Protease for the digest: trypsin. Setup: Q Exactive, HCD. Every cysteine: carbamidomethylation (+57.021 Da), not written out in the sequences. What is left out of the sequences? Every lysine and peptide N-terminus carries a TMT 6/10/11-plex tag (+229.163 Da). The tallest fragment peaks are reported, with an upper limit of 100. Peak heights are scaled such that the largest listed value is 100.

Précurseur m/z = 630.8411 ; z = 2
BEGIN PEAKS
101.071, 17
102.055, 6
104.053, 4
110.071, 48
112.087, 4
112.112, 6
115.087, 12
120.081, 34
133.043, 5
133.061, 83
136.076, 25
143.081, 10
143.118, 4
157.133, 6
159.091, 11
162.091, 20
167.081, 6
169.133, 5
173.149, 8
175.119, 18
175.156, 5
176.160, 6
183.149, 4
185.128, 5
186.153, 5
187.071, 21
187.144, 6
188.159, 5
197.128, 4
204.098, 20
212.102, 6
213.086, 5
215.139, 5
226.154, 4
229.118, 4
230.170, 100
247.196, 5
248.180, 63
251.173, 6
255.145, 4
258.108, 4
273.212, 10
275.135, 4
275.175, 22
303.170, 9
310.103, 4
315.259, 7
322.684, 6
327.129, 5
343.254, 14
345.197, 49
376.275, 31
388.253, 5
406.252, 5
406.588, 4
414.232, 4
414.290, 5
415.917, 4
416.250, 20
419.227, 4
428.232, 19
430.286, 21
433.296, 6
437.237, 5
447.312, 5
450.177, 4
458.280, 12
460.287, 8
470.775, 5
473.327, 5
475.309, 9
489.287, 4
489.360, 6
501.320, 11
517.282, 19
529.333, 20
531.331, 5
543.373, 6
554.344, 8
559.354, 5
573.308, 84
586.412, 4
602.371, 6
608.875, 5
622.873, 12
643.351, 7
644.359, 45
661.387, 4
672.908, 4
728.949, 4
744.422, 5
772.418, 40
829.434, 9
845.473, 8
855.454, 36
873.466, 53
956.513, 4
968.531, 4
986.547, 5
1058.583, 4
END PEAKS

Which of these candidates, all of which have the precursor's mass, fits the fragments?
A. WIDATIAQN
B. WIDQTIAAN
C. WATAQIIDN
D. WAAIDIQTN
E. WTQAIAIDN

Answer: B
Matches among the b and y ions: 4 for A, 9 for B, 2 for C, 2 for D and 2 for E.

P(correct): 0.99
Ions assigned: y1 = 133.061 | y2 = 204.098 | y3 = 275.135 | b1 = 416.250 | b2 = 529.333 | b3 = 644.359 | b4 = 772.418 | b5 = 873.466 | b6 = 986.547 | y2-NH3 = 187.071 | y3-NH3 = 258.108 | b5-H2O = 855.454 | b6-H2O = 968.531 | a1 = 388.253 | a4 = 744.422 | a5 = 845.473 | internal QTIA = 414.232 | imm. Q = 101.071 | imm. W = 159.091 | intact tag = 230.170